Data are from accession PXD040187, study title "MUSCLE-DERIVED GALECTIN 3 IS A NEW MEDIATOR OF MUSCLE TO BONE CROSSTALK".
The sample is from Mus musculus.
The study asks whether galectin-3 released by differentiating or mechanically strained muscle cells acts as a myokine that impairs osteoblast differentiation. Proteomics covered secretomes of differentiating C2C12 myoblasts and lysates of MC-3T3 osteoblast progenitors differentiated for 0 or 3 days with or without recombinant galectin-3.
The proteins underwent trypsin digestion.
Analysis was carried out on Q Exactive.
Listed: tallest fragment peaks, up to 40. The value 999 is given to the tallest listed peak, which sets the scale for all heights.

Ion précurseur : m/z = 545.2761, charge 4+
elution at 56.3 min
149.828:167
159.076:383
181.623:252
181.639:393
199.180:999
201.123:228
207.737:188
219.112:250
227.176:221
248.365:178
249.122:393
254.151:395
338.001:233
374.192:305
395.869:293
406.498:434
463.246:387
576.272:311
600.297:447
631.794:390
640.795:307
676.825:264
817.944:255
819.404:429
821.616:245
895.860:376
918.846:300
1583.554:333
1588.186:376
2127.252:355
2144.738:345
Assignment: IIGTLQNSAEFADAFHC[Carbamidomethyl]RK 90%
Elemental formula: C95H148N28O29S | Precursor error: +3.0 ppm | Matched intensity: 32% | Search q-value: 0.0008
Explained peaks:
ion	m/z
y3	463.25
y4	600.30
y5++	374.19
y9++	576.27
y10++	640.80
b2	227.18
y10-H2O++	631.79
a2	199.18